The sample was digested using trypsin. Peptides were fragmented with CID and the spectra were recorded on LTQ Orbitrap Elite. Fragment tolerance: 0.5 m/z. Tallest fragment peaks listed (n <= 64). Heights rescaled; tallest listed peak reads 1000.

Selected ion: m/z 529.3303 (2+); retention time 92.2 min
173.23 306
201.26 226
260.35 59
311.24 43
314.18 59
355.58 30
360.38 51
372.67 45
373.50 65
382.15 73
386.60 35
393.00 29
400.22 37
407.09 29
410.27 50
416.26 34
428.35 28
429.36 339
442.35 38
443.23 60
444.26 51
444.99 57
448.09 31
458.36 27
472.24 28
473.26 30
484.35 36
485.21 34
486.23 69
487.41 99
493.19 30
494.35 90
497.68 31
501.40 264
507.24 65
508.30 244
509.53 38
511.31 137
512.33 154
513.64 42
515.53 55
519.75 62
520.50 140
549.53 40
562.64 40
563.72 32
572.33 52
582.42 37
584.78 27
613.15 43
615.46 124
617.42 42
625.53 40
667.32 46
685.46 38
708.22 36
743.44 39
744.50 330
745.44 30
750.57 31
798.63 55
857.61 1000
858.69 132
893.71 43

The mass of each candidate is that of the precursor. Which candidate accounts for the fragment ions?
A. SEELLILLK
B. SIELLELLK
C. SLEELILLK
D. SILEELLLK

D
In terms of matched b and y ions, the counts are 6 for A, 10 for B, 9 for C and 14 for D.

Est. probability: 99%
Fragment matches: 173.23 is a2, 201.26 is b2, 260.35 is y2, 314.18 is b3, 429.36 is y7 2+, 443.23 is b4, 520.50 is precursor-H2O 2+, 572.33 is b5, 615.46 is y5, 685.46 is b6, 744.50 is y6, 745.44 is y6 isotope, 798.63 is b7, 857.61 is y7, 858.69 is y7 isotope